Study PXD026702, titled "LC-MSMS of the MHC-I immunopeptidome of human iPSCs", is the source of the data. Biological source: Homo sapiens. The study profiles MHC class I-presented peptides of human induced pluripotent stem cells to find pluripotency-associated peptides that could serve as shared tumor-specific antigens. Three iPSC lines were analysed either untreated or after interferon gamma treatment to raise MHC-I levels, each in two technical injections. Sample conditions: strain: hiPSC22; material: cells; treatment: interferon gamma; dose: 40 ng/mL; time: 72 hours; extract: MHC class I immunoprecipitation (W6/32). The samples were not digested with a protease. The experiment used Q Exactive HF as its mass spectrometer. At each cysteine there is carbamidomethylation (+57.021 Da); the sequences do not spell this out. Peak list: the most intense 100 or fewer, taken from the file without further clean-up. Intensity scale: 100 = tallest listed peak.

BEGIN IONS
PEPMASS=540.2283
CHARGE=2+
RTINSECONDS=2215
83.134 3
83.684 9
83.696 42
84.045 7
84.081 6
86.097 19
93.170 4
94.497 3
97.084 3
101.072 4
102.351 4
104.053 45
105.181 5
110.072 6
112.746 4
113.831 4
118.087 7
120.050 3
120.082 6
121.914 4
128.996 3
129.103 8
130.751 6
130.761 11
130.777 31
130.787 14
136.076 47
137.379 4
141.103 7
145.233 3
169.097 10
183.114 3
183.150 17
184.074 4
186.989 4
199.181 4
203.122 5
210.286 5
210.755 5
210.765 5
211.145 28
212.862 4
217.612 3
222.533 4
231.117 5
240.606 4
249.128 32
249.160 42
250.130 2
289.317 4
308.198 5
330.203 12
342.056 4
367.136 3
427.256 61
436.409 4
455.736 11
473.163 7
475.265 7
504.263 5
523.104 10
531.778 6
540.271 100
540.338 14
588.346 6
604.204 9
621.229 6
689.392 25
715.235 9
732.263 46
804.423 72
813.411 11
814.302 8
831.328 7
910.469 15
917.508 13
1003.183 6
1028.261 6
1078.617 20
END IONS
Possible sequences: {"MQDDNQVMV": "98%"}
Mods: none | Elemental formula: C42H70N12O17S2 | Bonds covered: 4 of 8 | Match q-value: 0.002 | From protein: DNA replication licensing factor MCM3 (MCM3, P25205) | Protein's organism: Homo sapiens | Observed mass: 1078.442 Da
Peak labels:
mz,ion
118.09,y1 +V
249.13,y2 +M
604.20,b5
732.26,b6 +Q
831.33,b7 +V
231.12,y2-H2O
715.24,b6-NH3
814.30,b7-NH3
84.05,Q-NH3 immonium
101.07,Q immonium
104.05,M immonium
250.13,y2+i
Likely interfering peptide: YLDTINRSV (2+, m/z 540.79): y4 475.27, y5 588.35, y6 689.39, y7 804.42, y8 917.51